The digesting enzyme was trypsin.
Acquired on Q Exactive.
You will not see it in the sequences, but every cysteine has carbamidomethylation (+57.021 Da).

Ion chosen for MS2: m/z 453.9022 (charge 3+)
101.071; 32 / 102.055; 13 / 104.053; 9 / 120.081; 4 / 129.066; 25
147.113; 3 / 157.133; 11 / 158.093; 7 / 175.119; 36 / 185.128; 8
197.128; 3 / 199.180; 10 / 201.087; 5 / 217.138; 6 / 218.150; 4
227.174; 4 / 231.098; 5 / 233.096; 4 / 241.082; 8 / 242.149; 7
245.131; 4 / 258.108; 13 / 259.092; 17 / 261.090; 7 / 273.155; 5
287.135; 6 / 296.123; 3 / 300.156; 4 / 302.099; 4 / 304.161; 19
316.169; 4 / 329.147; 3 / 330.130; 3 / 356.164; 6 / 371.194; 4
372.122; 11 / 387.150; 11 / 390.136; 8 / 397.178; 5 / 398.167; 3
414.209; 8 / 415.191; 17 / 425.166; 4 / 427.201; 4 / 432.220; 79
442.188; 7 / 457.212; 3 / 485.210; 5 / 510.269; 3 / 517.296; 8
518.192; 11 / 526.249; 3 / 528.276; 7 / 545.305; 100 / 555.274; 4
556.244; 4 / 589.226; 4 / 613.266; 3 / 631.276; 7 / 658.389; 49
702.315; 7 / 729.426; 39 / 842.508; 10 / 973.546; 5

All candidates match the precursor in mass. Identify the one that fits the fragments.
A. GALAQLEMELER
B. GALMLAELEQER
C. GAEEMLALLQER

C (GAEEMLALLQER).

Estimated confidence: 0.99
Fragment matches: 101.071 = a2, 102.055 = Imm-E, 104.053 = Imm-M, 129.066 = b2, 157.133 = internal-LA-28, 158.093 = y1-17, 175.119 = y1, 185.128 = internal-LA, 199.180 = internal-LL-28, 201.087 = internal-AE, 217.138 = internal-ML-28, 227.174 = internal-LL, 231.098 = internal-EE-28, 233.096 = internal-EM-28, 241.082 = internal-EE-18, 242.149 = internal-LQ, 245.131 = internal-ML, 258.108 = b3, 259.092 = internal-EE, 261.090 = internal-EM, 273.155 = y4^2+, 287.135 = y2-17, 304.161 = y2, 316.169 = internal-MLA, 330.130 = internal-AEE, 371.194 = internal-LQE, 372.122 = internal-EEM-18, 387.150 = b4, 390.136 = internal-EEM, 414.209 = y3-18, 415.191 = y3-17, 432.220 = y3, 518.192 = b5, 528.276 = y4-17, 545.305 = y4, 613.266 = b6-18, 631.276 = b6, 658.389 = y5, 702.315 = b7, 729.426 = y6, 842.508 = y7, 973.546 = y8